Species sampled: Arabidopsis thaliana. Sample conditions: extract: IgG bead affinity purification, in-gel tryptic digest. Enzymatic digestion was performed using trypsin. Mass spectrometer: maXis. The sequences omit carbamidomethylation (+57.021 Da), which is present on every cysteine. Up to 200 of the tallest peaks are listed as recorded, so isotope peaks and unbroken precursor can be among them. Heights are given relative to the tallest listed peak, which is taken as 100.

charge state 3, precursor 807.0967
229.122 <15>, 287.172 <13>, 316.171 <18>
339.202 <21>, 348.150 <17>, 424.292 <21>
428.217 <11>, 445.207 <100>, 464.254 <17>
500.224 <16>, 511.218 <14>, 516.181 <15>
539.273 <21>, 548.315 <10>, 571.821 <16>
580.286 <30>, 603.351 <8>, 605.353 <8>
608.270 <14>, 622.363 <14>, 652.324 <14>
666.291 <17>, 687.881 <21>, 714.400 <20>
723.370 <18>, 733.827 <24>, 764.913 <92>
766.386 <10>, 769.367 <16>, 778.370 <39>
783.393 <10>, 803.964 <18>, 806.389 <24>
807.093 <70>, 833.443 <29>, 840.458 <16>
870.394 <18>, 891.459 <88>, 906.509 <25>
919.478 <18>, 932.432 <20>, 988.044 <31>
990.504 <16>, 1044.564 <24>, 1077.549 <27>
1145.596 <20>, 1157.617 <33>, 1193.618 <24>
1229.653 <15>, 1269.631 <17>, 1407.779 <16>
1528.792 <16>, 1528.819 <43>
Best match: PAFEYGLLPGLAISAMEHYVLK (confidence 90%)
Monoisotopic mass: 2418.2657 Da; Matched intensity: 52%; Precursor neutral mass: 2418.268 Da; Order not fixed by the main ion series: P1-F3, G6-L7, P9-G10, L11-A12, M16-K22
Peak identities:
* 919.478 = y7
* 990.504 = y8 +A
* 1077.549 = y9 +S
* 539.273 = y9(2+)
* 687.881 = y12(2+) +LAI
* 1528.819 = y14 +PG
* 764.913 = y14(2+)
* 906.509 = y17(2+) +GLL
* 988.044 = y18(2+) +Y
* 316.171 = b3 +PAF
* 445.207 = b4 +E
* 608.270 = b5 +Y
* 778.370 = b7 +GL
* 891.459 = b8 +L
* 1229.653 = b12
* 807.093 = p(3+)
* 339.202 = internal PGLA
* 511.218 = internal AFEY